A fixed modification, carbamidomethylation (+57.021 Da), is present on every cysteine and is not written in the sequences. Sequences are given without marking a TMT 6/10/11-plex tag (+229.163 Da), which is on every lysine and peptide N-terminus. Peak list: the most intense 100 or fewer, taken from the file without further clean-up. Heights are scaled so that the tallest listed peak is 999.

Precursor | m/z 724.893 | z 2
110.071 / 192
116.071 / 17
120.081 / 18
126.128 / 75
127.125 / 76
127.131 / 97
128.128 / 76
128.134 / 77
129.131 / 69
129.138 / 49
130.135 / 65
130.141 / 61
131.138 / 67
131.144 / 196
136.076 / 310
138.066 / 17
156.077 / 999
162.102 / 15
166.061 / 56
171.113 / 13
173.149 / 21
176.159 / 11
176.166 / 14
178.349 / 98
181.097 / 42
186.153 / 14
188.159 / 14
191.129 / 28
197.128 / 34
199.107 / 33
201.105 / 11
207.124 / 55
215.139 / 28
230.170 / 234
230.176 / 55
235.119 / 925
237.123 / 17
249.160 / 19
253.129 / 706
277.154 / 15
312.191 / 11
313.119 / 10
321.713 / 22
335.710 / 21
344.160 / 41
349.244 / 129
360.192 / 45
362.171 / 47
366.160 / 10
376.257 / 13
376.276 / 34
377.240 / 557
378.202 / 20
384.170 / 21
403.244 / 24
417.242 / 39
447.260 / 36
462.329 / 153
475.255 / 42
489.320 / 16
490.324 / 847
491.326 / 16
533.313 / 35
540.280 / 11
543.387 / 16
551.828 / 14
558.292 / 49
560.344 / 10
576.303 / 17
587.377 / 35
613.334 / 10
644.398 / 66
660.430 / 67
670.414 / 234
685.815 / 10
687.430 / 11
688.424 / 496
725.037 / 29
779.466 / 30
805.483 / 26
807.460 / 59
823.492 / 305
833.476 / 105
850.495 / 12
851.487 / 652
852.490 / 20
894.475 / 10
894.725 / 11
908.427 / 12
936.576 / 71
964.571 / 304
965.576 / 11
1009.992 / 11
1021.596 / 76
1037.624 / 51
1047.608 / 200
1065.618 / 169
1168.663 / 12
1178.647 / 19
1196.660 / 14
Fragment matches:
156.077: y1 +H
253.129: y2 +P
384.170: y3 +M
377.240: b1 +F
490.324: b2 +L
587.377: b3 +P
688.424: b4 +T
851.487: b5 +Y
964.571: b6 +L
1065.618: b7 +T
1196.660: b8 +M
138.066: y1-H2O
235.119: y2-H2O
366.160: y3-H2O
670.414: b4-H2O
833.476: b5-H2O
1047.608: b7-H2O
1178.647: b8-H2O
349.244: a1
462.329: a2
660.430: a4
823.492: a5
936.576: a6
1037.624: a7
1168.663: a8
171.113: internal-PT-CO
181.097: internal-PT-H2O
197.128: internal-LT-H2O
199.107: internal-PT
215.139: internal-LT
249.160: internal-YL-CO
277.154: internal-YL
312.191: internal-LPT
344.160: internal-PTY-H2O
360.192: internal-TYL-H2O
362.171: internal-PTY
378.202: internal-TYL
475.255: internal-LPTY
576.303: internal-PTYLT
110.071: immonium H
120.081: immonium F
136.076: immonium Y
230.170: tag ion
126.128: tag reporter
127.125: tag reporter
127.131: tag reporter
128.128: tag reporter
128.134: tag reporter
129.131: tag reporter
129.138: tag reporter
130.135: tag reporter
130.141: tag reporter
131.138: tag reporter
131.144: tag reporter
491.326: b2 isotope
852.490: b5 isotope
965.576: b6 isotope
Interpretation: FLPTYLTMPH
Estimated confidence: 99%
Modifications: only the fixed ones | Share of listed intensity explained: 89% | Protein: Plasma protease C1 inhibitor (Serping1, P97290) | Taxon: Mus musculus | Termini: one end was not made by the enzyme

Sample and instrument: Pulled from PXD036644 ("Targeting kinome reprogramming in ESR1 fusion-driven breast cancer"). The study's record names Homo sapiens and Mus musculus. Experimental condition: material: patient-derived xenograft tumor; clinical group: ER-positive breast cancer; fraction: 04. The peptides result from digestion with trypsin. The peptide ions were fragmented by HCD; the mass spectrometer was LTQ Orbitrap.